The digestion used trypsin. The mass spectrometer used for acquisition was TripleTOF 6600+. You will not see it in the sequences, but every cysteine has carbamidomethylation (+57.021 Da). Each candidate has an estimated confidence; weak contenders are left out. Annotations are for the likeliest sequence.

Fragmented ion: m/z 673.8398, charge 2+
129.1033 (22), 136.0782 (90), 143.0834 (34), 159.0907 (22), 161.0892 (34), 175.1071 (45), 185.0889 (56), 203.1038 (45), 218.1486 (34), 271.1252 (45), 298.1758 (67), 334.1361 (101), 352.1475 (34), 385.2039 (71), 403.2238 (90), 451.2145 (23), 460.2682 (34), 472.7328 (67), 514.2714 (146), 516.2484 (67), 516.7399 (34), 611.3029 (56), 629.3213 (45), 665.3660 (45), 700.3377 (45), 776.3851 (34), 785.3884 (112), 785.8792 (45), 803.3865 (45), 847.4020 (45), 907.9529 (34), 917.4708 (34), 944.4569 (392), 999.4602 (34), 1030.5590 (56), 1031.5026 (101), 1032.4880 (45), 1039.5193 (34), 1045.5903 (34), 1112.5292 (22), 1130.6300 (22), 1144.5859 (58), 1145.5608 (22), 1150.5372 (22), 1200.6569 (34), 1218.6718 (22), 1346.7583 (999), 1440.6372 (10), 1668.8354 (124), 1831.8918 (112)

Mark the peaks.
y4	514.2714
y6 +AD	700.3377
y7 +F	847.4020
y8 +P	944.4569
y8²⁺	472.7328
y9 +S	1031.5026
y9²⁺	516.2484
y10 +L	1144.5859
b2 +TT	203.1038
b4 +LS	403.2238
b2-H2O	185.0889
b3-H2O	298.1758
b4-H2O	385.2039
b6-H2O	629.3213
a2	175.1071

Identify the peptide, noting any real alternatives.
{"TTLSPFADPNQR": "99%"}

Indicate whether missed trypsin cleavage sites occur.
Count: 0.

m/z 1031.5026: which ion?
What appears at m/z 1031.5026 is y9, namely the last 9 residues (SPFADPNQR), charge 1+.

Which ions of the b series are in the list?
b2 and b4.